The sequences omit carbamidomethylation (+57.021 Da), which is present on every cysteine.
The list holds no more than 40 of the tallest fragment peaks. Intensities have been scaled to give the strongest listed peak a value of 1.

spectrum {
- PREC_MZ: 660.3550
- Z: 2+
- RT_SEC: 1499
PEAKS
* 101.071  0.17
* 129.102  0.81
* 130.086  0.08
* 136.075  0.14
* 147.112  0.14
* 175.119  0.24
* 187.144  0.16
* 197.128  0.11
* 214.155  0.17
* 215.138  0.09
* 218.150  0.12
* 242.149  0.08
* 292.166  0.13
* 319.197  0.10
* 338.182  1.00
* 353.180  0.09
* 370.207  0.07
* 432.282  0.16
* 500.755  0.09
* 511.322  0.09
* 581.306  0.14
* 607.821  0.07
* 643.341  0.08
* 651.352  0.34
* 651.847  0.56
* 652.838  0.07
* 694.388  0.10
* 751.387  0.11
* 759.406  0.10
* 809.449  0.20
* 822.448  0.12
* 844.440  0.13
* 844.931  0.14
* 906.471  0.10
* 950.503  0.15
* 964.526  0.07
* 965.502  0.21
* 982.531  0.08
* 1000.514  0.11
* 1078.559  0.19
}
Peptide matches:
1) QLQQQIKDYR, 0.99
Intensity explained: 55%
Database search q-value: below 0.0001
Residues the ladder does not order: Q1-L2, K7-D8
Fragment ions: 175.119 -> y1 | 338.182 -> y2 | 581.306 -> y4 | 694.388 -> y5 | 822.448 -> y6 | 950.503 -> y7 | 1078.559 -> y8 | 242.149 -> b2 | 370.207 -> b3 | 982.531 -> b8 | 353.180 -> b3-NH3 | 964.526 -> b8-H2O | 965.502 -> b8-NH3 | 101.071 -> a1 | 214.155 -> a2 | 651.352 -> p-H2O(2+) | 651.847 -> p-NH3(2+) | 136.075 -> immonium Y

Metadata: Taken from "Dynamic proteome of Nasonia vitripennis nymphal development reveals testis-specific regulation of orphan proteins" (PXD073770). Sample species: Nasonia vitripennis. The proteins were cleaved with trypsin. Instrument | Q Exactive HF.